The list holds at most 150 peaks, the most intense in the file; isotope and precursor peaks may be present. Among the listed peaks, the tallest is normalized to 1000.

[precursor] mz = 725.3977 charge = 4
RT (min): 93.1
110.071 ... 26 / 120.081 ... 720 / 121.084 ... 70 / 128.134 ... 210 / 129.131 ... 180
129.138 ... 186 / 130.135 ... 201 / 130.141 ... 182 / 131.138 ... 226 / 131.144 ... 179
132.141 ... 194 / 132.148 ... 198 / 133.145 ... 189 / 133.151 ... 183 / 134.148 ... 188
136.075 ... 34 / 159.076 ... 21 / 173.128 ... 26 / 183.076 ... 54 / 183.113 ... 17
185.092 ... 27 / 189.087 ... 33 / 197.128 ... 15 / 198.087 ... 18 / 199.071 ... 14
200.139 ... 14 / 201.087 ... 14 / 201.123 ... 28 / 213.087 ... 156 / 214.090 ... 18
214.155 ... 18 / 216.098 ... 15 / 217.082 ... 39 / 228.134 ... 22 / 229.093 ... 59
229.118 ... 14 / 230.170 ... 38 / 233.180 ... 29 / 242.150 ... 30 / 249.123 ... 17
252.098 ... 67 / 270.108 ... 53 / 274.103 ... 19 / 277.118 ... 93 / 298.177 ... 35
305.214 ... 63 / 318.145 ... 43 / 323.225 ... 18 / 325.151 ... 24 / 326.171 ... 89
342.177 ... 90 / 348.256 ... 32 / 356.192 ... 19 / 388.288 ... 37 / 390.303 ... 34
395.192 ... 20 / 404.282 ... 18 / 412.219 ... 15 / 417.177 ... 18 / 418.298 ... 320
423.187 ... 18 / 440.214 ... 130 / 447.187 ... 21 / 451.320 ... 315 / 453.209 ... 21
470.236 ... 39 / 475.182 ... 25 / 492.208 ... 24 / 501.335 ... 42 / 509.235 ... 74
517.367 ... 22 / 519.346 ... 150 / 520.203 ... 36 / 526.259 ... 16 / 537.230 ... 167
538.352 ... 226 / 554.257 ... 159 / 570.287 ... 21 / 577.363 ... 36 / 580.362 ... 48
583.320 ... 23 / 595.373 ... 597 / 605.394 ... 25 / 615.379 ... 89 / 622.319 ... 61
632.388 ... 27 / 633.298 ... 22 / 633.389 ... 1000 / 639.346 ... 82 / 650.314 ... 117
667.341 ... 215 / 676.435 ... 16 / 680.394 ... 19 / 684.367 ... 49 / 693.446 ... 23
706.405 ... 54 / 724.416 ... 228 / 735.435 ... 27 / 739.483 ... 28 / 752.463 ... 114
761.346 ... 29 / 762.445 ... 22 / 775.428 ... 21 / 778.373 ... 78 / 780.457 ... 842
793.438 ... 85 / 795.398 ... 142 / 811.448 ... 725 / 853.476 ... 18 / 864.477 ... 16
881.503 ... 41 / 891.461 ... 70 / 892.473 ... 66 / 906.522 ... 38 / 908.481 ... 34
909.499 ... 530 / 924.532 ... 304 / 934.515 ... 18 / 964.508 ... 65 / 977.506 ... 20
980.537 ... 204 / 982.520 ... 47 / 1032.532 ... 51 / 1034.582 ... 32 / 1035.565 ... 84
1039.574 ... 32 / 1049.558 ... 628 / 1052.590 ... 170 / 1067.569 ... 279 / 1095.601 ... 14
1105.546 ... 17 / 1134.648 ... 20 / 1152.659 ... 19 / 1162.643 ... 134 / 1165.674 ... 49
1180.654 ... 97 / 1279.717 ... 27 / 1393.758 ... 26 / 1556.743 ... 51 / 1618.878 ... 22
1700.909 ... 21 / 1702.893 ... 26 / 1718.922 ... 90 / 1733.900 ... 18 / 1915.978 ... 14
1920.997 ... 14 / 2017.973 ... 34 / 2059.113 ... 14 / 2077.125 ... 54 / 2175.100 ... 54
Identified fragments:
451.320,y1
538.352,y2
595.373,y3
811.448,y5
924.532,y6
1052.590,y7
1165.674,y8
1279.717,y9
1393.758,y10
1718.922,y13
418.298,b1
519.346,b2
633.389,b3
780.457,b4
909.499,b5
980.537,b6
1067.569,b7
1180.654,b8
1733.900,b13
577.363,y3-H2O
706.405,y4-H2O
793.438,y5-H2O
906.522,y6-H2O
1034.582,y7-H2O
1035.565,y7-NH3
1700.909,y13-H2O
501.335,b2-H2O
615.379,b3-H2O
762.445,b4-H2O
1049.558,b7-H2O
1162.643,b8-H2O
390.303,a1
605.394,a3
752.463,a4
881.503,a5
1039.574,a7
1152.659,a8
159.076,int(AS)
173.128,int(SL-CO)
183.076,int(EA-H2O)
183.113,int(SL-H2O)
185.092,int(PD-CO)
189.087,int(SE-CO)
198.087,int(TN-H2O)
199.071,int(SE-H2O)
200.139,int(IN-CO)
201.087,int(EA)
201.123,int(SL)
213.087,int(PD)
214.155,int(LQ-CO)
216.098,int(TN)
217.082,int(SE)
228.134,int(IN)
229.093,int(NN)
229.118,int(DI)
242.150,int(LQ)
249.123,int(FE-CO)
274.103,int(SEG)
277.118,int(FE)
298.177,int(SLP)
326.171,int(LPD)
342.177,int(INN)
356.192,int(NLQ)
440.214,int(PDIN)
470.236,int(NNLQ)
492.208,int(TNFE)
554.257,int(PDINN)
667.341,int(PDINNL)
120.081,F immonium
305.214,intact tag
128.134,tag reporter
129.131,tag reporter
129.138,tag reporter
130.135,tag reporter
130.141,tag reporter
131.138,tag reporter
131.144,tag reporter
132.141,tag reporter
132.148,tag reporter
133.145,tag reporter
133.151,tag reporter
134.148,tag reporter
121.084,F immonium 13C
214.090,int(PD) 13C
Sequence: (tmtpro)-ITNFEASLPDINNLQISEGSK(tmtpro) [0.99]
PTMs: a TMTpro tag on the N-terminus and a TMTpro tag on K21
Molecular formula: C115[13C]14H210N28[15N]4O42
Monoisotopic mass: 2897.5631 Da
Explained intensity: 82%
Backbone bonds with an ion: 17 of 20
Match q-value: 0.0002

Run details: The analysed material came from Rattus norvegicus. Sample conditions: material: hippocampus; time: aged (70 weeks old at start); tmt mix: ethanol gavage and water gavage rats; fraction: 17. Digestion enzyme: trypsin. Spectra were acquired on Q Exactive HF.